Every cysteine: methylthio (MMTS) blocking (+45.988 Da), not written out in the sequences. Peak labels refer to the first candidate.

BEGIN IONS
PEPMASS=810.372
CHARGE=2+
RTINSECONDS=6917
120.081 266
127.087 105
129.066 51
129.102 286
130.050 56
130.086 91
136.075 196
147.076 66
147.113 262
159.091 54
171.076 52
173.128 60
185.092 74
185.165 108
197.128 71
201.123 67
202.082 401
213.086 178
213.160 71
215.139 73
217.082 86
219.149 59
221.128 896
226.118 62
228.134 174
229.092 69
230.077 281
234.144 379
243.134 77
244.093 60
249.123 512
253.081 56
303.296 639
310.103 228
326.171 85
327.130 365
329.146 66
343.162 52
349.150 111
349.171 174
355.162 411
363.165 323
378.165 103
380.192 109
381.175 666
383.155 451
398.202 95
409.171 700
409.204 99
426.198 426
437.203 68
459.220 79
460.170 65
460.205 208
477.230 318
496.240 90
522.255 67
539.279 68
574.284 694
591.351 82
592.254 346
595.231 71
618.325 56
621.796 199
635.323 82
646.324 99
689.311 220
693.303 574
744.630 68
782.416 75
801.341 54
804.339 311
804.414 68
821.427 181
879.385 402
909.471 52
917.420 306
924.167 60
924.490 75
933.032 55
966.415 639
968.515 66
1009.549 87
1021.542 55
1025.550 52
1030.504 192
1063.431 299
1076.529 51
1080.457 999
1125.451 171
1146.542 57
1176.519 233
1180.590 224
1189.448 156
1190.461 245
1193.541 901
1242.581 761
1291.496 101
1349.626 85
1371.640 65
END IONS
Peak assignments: 147.113 [y1 +K], 477.230 [y4 +NSE], 574.284 [y5 +P], 689.311 [y6 +D], 804.339 [y7 +D], 917.420 [y8 +L], 459.220 [y8(2+)], 1030.504 [y9 +L], 1242.581 [y11 +PD], 621.796 [y11(2+)], 1371.640 [y12 +E], 249.123 [b2 +TF], 378.165 [b3 +E], 129.102 [y1-H2O], 130.086 [y1-NH3], 460.205 [y4-NH3], 221.128 [a2], 326.171 [internal PDL], 327.130 [internal DPN], 120.081 [Imm-F]
Leading candidate: TFEPDLLDDPNSEK, almost certain, 98%
PTMs: none
Elemental formula: C70H106N16O28
Monoisotopic mass: 1618.7362 Da
Intensity explained: 30%
Cleavages seen: 9 of 13
Taxon: Mus musculus

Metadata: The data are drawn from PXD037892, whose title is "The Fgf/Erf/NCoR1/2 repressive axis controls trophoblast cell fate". The sample was sourced from Mus musculus. The sample: strain: TSGFP trophoblast stem cell line; material: trophoblast stem cells; genotype: Tbl1x-3xFlag overexpression; treatment: PD0325901; dose: 3 µM; extract: anti-FLAG co-immunoprecipitation of nuclear extract, on-bead digest; method: Q Exactive HF. The proteins underwent trypsin digestion. The spectra were recorded with HCD fragmentation.